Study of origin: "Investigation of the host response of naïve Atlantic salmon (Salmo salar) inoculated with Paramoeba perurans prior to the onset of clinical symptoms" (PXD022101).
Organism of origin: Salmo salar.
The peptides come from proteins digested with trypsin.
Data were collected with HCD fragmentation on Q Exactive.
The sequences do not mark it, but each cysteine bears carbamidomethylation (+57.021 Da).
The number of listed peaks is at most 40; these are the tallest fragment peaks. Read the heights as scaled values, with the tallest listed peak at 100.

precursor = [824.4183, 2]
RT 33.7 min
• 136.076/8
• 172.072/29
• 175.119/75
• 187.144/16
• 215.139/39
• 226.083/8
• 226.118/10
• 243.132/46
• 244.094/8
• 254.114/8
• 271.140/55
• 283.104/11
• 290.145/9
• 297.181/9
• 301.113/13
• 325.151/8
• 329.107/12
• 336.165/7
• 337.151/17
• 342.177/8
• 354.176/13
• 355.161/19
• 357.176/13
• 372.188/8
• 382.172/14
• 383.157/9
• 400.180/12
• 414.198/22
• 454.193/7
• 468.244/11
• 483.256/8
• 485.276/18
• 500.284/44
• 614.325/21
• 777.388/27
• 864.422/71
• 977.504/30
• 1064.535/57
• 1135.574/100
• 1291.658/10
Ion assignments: {"Imm-Y": 136.08, "int. NG": 172.07, "y1": 175.12, "a2": 215.14, "int. EN-18": 226.08, "b2": 243.13, "int. EN": 244.09, "int. NGV": 271.14, "int. ENG-18": 283.10, "y2": 290.15, "int. ENG": 301.11, "int. NGVA": 342.18, "b3": 357.18, "int. ENGV": 400.18, "b4": 414.20, "y4-17": 483.26, "y4": 500.28, "y5": 614.33, "y6": 777.39, "y7": 864.42, "y8": 977.50, "y9": 1064.54, "y10": 1135.57, "y12": 1291.66}
First choice: IENGVASLSYNPIDR 0.99
Precursor mass error: -2.6 ppm
Intensity explained: 79%
Bond coverage: 12 of 14
Organism: Salmo salar
Precursor neutral mass: 1646.822 Da